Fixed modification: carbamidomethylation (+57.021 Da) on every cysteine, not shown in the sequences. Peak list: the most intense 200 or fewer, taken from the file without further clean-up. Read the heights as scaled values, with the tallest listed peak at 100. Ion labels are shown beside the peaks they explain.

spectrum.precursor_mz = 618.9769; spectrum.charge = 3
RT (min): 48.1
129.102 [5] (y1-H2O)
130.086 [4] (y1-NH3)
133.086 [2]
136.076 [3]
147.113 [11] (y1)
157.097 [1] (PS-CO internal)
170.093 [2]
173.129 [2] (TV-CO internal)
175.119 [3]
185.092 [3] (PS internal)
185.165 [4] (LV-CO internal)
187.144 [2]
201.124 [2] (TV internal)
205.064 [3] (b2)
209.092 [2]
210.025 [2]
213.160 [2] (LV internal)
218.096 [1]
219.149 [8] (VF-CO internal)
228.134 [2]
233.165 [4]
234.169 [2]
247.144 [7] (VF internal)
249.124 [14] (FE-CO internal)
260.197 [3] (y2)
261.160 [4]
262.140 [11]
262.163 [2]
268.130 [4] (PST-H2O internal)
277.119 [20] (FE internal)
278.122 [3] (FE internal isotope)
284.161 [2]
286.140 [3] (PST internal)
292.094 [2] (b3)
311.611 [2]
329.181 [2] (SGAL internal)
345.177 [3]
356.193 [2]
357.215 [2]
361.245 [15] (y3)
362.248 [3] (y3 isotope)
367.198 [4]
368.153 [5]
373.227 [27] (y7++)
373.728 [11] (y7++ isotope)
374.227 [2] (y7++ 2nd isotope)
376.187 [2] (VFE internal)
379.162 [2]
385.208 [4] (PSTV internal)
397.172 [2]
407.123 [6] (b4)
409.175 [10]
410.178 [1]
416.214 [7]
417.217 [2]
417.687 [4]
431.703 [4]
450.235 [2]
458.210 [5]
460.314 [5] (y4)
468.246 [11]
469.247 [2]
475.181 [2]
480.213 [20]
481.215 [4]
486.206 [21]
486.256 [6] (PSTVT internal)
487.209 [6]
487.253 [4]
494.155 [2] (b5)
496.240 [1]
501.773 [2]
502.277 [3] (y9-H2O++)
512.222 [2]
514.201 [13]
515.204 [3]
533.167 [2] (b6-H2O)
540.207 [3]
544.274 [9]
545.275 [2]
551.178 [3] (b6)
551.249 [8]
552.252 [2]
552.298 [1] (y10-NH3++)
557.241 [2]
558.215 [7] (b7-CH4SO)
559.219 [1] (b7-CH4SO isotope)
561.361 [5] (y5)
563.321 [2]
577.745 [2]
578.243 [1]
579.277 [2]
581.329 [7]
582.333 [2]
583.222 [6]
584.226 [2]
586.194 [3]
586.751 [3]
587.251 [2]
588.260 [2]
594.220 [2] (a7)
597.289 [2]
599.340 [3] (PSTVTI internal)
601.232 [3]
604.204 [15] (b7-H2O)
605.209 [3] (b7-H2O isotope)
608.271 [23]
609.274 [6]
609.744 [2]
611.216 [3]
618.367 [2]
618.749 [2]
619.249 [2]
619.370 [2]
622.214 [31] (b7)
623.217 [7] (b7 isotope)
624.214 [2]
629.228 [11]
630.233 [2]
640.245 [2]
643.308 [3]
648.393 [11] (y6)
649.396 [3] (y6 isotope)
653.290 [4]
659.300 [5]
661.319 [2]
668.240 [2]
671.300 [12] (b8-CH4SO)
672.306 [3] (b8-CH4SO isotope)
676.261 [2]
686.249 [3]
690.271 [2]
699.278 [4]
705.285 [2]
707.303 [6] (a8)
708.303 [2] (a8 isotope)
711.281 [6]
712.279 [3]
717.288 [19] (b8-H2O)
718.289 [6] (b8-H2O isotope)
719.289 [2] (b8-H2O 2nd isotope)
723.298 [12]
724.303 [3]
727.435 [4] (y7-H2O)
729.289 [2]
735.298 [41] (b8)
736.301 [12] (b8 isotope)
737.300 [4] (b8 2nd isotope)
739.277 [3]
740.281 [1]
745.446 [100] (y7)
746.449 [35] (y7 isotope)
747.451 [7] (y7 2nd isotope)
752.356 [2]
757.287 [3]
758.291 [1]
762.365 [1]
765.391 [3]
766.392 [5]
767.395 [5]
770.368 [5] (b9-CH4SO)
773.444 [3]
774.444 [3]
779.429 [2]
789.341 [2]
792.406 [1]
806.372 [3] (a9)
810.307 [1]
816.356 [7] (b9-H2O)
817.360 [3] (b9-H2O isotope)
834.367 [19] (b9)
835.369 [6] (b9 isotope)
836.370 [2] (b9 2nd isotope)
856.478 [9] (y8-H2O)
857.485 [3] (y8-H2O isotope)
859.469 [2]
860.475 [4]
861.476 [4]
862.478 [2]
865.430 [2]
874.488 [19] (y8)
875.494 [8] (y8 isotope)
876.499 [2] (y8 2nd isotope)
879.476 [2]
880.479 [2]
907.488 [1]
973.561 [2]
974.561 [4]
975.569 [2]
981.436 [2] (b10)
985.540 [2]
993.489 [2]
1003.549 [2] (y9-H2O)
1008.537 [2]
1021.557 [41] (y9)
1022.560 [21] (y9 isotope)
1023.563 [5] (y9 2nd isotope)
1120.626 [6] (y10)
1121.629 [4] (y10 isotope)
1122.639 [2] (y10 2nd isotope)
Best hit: M(+15.99)GSDSGALVFEPSTVTIK
Match probability: 0.99
Modified residues: oxidation on M1
Chemical formula: C80H131N19O29S
Theoretical neutral mass: 1853.9081 Da
From protein: Plastocyanin (petE, P21697)

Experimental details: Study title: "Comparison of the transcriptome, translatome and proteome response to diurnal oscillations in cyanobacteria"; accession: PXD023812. Biological source: Synechocystis sp. PCC 6803 substr. GT-I. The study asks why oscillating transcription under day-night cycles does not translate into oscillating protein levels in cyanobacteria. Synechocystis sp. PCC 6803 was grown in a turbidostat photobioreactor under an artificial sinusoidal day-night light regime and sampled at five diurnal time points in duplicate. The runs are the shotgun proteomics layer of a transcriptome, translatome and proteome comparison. Recorded for this sample: strain: PCC 6803 substrain GT-I; material: cells; medium: BG-11; setting: turbidostat photobioreactor, artificial day-night light regime, 7% CO2. The protease here was trypsin. Instrument and fragmentation method: Q Exactive HF, HCD.